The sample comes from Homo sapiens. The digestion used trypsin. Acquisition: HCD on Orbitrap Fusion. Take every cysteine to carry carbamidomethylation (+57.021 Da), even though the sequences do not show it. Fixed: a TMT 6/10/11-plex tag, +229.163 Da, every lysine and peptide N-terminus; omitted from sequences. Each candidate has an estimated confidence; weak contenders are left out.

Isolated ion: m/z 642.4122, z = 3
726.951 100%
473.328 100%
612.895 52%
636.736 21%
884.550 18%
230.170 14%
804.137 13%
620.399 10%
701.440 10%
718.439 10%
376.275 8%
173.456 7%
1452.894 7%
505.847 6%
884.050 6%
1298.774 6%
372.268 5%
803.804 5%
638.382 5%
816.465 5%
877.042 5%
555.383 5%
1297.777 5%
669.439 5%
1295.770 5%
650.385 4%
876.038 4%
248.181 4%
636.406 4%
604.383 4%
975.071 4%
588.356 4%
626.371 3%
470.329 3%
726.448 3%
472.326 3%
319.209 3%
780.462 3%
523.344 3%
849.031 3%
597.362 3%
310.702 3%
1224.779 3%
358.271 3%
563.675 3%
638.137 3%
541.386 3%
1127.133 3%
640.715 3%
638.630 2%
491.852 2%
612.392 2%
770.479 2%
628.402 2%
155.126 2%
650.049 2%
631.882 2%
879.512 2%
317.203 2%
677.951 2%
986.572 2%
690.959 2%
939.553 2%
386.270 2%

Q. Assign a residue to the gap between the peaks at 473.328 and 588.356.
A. The two peaks differ by 115.028; this matches aspartate (D), residue mass 115.027.

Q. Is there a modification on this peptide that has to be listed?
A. None to report.

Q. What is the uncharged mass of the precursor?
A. 1924.215 Da, where the mass equals 3 times (m/z − 1.00728).

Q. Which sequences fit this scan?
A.
1. RKPVAVDLDPK, 99%

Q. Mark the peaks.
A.
ion	m/z
tag ion	230.170
b2^2	372.268
y1	376.275
b1	386.270
b4^2	470.329
y2	473.328
b5^2	505.847
b6^2	555.383
y3	588.356
b7-17^2	604.383
b7^2	612.895
parent-18^3	636.406
parent-17^3	636.736
b8^2	669.439
y4	701.440
b9-17^2	718.439
b9^2	726.951
y10^2	770.479
y5	816.465
y7	986.572
b7	1224.779
b9	1452.894

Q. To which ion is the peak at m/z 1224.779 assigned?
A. The peak at m/z 1224.779 is the ion b7, which here means the first 7 residues (RKPVAVD), charge 1+.

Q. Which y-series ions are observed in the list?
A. y1, y2, y3, y4, y5, y7 and y10.